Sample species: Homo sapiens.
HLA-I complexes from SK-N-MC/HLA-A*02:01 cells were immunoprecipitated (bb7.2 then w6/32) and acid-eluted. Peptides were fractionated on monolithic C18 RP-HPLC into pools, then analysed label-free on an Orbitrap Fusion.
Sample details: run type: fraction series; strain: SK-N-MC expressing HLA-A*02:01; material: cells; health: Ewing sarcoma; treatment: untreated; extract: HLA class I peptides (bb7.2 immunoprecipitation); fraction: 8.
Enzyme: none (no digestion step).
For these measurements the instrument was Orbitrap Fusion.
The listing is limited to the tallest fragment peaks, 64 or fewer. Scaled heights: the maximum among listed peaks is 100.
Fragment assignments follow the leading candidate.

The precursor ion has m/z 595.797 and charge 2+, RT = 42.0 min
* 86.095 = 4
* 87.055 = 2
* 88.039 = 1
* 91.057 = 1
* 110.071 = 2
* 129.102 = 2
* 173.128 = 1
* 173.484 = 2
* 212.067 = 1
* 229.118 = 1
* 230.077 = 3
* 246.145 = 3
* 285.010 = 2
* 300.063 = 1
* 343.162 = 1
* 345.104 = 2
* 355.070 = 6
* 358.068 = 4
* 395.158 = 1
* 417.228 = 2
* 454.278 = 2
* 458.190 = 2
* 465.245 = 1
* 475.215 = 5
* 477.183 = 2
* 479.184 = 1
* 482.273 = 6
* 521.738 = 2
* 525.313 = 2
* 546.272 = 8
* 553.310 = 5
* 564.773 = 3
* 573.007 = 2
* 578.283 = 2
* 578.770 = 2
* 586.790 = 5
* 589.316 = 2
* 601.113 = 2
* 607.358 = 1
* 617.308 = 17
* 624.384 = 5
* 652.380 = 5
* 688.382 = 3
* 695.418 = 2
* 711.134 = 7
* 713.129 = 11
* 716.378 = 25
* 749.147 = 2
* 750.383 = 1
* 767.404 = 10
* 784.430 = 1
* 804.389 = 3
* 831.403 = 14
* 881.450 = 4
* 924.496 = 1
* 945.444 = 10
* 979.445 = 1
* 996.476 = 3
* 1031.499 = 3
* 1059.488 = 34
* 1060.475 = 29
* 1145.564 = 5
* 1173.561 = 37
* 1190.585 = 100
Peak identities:
ion	m/z
precursor	1190.585
b9	1059.488
b6	716.378
b5	617.308
b7	831.403
b7-CH4SO	767.404
b8	945.444
b4	546.272
b4-CH4SO	482.273
precursor-H2O++	586.790
b5-CH4SO	553.310
b6-CH4SO	652.380
y4	475.215
b8-CH4SO	881.450
Imm-L/I	86.095
a9	1031.499
a6	688.382
y2	246.145
b9-NH3++	521.738
a5	589.316
Imm-N	87.055
b3	417.228
y4-NH3	458.190
y3-NH3	343.162
y2-NH3	229.118
Imm-D	88.039
Peptide matches: {"RM(ox)IEAVDNNL": "near certain"}
Modifications: oxidation on M2
Explained intensity: 63%
Bond coverage: 7 of 9
Source protein: Anoctamin-6 (ANO6, Q4KMQ2)
Position in protein: 896-905
Residues the ladder does not order: R1-I3